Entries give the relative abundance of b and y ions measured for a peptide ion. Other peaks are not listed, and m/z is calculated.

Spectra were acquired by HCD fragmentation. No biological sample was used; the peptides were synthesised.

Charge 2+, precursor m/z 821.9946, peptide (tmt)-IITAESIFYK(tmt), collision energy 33
mass: 343.254, y: 100, ion: b1+; mass: 376.276, y: 50, ion: y1+; mass: 456.338, y: 67, ion: b2+; mass: 539.339, y: 38, ion: y2+; mass: 557.386, y: 34, ion: b3+;
mass: 628.423, y: 25, ion: b4+; mass: 686.407, y: 59, ion: y3+; mass: 757.466, y: 40, ion: b5+; mass: 799.492, y: 21, ion: y4+; mass: 844.498, y: 38, ion: b6+;
mass: 886.524, y: 41, ion: y5+; mass: 957.582, y: 20, ion: b7+; mass: 1015.566, y: 23, ion: y6+; mass: 1086.603, y: 26, ion: y7+; mass: 1104.650, y: 27, ion: b8+;
mass: 1187.651, y: 50, ion: y8+; mass: 1267.714, y: 11, ion: b9+; mass: 1300.735, y: 55, ion: y9+

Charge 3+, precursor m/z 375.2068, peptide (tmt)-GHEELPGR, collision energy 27
mass: 165.100, y: 17, ion: y3++; mass: 175.119, y: 16, ion: y1+; mass: 212.629, y: 21, ion: b2++; mass: 221.642, y: 3, ion: y4++; mass: 232.140, y: 6, ion: y2+;
mass: 277.150, y: 36, ion: b3++; mass: 287.192, y: 5, ion: b1+; mass: 329.193, y: 98, ion: y3+; mass: 341.672, y: 100, ion: b4++; mass: 398.214, y: 14, ion: b5++;
mass: 419.214, y: 2, ion: y7++; mass: 424.251, y: 48, ion: b2+; mass: 442.277, y: 30, ion: y4+; mass: 553.293, y: 13, ion: b3+; mass: 571.320, y: 20, ion: y5+;
mass: 682.336, y: 24, ion: b4+; mass: 700.362, y: 8, ion: y6+; mass: 795.420, y: 4, ion: b5+

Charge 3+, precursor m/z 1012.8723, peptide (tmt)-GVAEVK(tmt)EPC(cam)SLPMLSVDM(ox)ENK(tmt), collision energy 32
mass: 287.192, y: 4, ion: b1+; mass: 376.276, y: 12, ion: y1+; mass: 386.260, y: 11, ion: b2+; mass: 457.297, y: 5, ion: b3+; mass: 490.319, y: 14, ion: y2+;
mass: 521.837, y: 11, ion: b6++; mass: 586.358, y: 59, ion: b7++; mass: 619.361, y: 9, ion: y3+; mass: 634.884, y: 4, ion: b8++; mass: 685.408, y: 7, ion: b5+;
mass: 704.854, y: 14, ion: y10++; mass: 714.900, y: 20, ion: b9++; mass: 758.416, y: 55, ion: b10++; mass: 761.396, y: 2, ion: y11++; mass: 766.397, y: 12, ion: y4+;
mass: 814.958, y: 100, ion: b11++; mass: 863.484, y: 7, ion: b12++; mass: 881.424, y: 9, ion: y5+; mass: 929.004, y: 21, ion: b13++; mass: 985.546, y: 34, ion: b14++;
mass: 1029.062, y: 9, ion: b15++; mass: 1042.666, y: 4, ion: b6+; mass: 1067.524, y: 11, ion: y7+; mass: 1078.597, y: 4, ion: b16++; mass: 1136.110, y: 12, ion: b17++;
mass: 1171.709, y: 11, ion: b7+; mass: 1180.608, y: 4, ion: y8+; mass: 1408.701, y: 23, ion: y10+; mass: 1515.824, y: 2, ion: b10+; mass: 1628.908, y: 4, ion: b11+

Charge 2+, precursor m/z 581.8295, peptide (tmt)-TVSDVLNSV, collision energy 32
mass: 118.086, y: 2, ion: y1+; mass: 205.118, y: 27, ion: y2+; mass: 319.161, y: 4, ion: y3+; mass: 331.218, y: 4, ion: b1+; mass: 430.286, y: 4, ion: b2+;
mass: 517.318, y: 2, ion: b3+; mass: 632.345, y: 64, ion: b4+; mass: 731.414, y: 100, ion: b5+; mass: 844.498, y: 62, ion: b6+; mass: 958.541, y: 19, ion: b7+